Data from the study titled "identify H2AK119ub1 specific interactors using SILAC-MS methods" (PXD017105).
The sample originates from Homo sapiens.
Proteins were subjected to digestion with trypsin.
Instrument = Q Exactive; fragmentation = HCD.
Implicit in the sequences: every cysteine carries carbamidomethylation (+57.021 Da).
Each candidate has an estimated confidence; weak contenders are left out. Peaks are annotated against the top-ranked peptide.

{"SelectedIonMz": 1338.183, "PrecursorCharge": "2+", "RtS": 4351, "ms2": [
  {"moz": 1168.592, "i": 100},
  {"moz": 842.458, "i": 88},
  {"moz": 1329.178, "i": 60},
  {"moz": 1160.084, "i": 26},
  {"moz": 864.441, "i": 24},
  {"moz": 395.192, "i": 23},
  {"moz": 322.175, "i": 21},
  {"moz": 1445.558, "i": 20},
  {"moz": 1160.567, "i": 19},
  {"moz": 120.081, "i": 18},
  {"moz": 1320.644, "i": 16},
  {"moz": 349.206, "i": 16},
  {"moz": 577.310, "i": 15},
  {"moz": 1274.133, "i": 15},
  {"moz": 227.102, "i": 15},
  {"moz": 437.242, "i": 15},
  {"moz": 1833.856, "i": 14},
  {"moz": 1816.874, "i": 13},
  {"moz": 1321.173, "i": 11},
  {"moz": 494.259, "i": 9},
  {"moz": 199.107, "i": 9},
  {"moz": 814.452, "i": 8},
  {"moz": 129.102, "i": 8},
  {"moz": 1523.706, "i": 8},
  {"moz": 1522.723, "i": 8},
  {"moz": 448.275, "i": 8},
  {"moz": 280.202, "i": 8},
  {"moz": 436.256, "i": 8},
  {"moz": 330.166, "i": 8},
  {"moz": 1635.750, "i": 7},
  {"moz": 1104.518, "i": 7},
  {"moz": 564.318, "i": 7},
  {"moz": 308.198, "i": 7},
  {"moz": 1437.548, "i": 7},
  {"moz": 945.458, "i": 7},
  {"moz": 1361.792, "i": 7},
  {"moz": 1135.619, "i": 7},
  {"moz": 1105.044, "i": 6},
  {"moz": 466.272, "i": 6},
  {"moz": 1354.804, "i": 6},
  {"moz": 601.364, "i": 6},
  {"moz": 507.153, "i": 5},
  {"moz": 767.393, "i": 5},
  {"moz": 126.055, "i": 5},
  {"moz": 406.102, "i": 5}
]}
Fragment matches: 1168.59 -> y20^2, 1329.18 -> prec-H2O^2, 1160.08 -> y20-NH3^2, 864.44 -> y8, 322.18 -> b3-H2O, 349.21 -> y3, 227.10 -> b2, 437.24 -> b4, 199.11 -> a2, 129.10 -> y1-H2O, 1522.72 -> y13, 448.28 -> y4, 436.26 -> PPIQ internal, 308.20 -> PLP internal, 1135.62 -> b10-H2O, 767.39 -> y7
Matches:
- EPLPPIQQHIWNMLNPPAEVTTK + a sodium ion in place of a proton (+21.982 Da) (site open)	toss-up